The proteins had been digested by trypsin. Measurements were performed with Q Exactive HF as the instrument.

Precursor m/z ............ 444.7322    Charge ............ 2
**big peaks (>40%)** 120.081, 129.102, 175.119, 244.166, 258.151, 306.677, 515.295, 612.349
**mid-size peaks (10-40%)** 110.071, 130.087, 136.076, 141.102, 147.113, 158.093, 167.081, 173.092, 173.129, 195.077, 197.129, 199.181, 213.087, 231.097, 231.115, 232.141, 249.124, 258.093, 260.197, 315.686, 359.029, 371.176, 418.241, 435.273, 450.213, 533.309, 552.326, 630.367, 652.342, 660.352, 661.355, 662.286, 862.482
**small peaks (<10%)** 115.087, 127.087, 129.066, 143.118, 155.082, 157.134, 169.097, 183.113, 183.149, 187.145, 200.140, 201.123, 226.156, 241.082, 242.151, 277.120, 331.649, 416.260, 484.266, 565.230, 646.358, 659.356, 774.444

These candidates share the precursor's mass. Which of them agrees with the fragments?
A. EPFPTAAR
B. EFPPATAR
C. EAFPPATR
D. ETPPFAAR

B.

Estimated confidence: 98%
Fragment assignments: F immonium at 120.081, y1-NH3 at 158.093, y1 at 175.119, a2 at 249.124, y5++ at 258.151, b2 at 277.120, y6++ at 306.677, y4 at 418.241, y5 at 515.295, y6 at 612.349